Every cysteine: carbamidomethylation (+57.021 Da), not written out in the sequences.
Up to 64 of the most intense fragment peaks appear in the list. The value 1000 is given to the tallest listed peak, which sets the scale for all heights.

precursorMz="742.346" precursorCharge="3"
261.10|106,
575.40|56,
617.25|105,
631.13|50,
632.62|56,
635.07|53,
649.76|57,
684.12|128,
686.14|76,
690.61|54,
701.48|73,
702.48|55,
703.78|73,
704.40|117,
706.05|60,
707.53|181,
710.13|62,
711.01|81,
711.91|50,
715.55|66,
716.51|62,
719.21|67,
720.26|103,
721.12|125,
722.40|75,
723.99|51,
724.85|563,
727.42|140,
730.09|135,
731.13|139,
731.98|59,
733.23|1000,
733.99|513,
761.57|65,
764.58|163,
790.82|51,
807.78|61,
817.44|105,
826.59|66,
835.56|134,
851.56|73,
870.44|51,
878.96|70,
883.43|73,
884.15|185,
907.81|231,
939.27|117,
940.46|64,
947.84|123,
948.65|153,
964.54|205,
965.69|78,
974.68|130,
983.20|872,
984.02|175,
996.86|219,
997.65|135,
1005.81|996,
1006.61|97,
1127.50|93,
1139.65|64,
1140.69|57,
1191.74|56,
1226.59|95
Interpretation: SQDEDEDTKNVEAFLKDNK
P(correct): 99%
Elemental formula: C92H145N25O39
Cleavages seen: 10 of 18
Source protein: isochorismate synthase (NWMN_0912, A0A0H3KFK7)
Protein's organism: Staphylococcus aureus
Stretches of unproven order: S1-Q2, D7-V11, L15-D17, N18-K19
Peak assignments:
261.10 y2
575.40 b5
617.25 y5
704.40 b6
722.40 b13-H2O^2
761.57 y13^2
764.58 y6
835.56 y7
883.43 y15^2
939.27 y16-H2O^2
947.84 y16^2
964.54 y8
965.69 y8 iso1
983.20 b17^2
1005.81 y17^2

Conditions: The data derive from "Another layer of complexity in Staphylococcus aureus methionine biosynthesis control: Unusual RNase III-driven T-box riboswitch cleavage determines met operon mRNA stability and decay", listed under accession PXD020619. Organism: Staphylococcus aureus subsp. aureus str. Newman. Conditions of this sample: strain: Newman; material: cells; medium: chemically defined medium without methionine; treatment: methionine addition after methionine deprivation; dose: 10 mM methionine; time: 60 min after methionine addition; method: Orbitrap Elite, label-free. Peptides were produced with trypsin as the protease. Acquired with CID fragmentation. The fragment scans are low resolution (about ±0.5 m/z).